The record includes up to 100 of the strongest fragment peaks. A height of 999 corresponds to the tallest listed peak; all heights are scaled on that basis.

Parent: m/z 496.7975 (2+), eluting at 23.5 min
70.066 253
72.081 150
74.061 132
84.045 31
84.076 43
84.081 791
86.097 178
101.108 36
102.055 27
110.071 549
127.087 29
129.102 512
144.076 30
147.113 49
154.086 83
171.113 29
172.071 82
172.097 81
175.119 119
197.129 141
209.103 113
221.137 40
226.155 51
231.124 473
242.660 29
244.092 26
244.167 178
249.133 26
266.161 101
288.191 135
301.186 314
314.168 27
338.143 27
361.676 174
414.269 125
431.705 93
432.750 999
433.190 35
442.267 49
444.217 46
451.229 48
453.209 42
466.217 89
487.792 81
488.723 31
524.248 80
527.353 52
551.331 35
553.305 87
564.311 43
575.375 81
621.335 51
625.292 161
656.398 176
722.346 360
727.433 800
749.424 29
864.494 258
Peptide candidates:
#1 KHAEIIGPK (secure, 99%)
Modified residues: none
Theoretical neutral mass: 991.5815 Da
Precursor error: -1.0 ppm
Bonds covered: 8 of 8
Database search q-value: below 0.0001
From protein: Aminotransferase (RAM_12395, A0A9R0NUL8)
Protein positions: 306-314
Taxon: Amycolatopsis mediterranei
Identified fragments:
y8²⁺ 432.750
y7 727.433
Imm-K-NH3 84.081
Imm-H 110.071
y1-H2O 129.102
y3 301.186
y8 864.494
Imm-P 70.066
Imm-L/I 86.097
y2 244.167
y6 656.398
y4 414.269
int HA 209.103
b2 266.161
precursor-H2O²⁺ 487.792
y5 527.353
y2-H2O 226.155
y1 147.113
int HAEI 451.229
a1 101.108
Imm-E-H2O 84.045
int IG 171.113
b7 749.424
int HAE 338.143
Imm-E 102.055
b2-NH3 249.133

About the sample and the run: The sample derives from Amycolatopsis mediterranei S699. Sample details: material: cells. The peptides come from proteins digested with trypsin. Run on Q Exactive.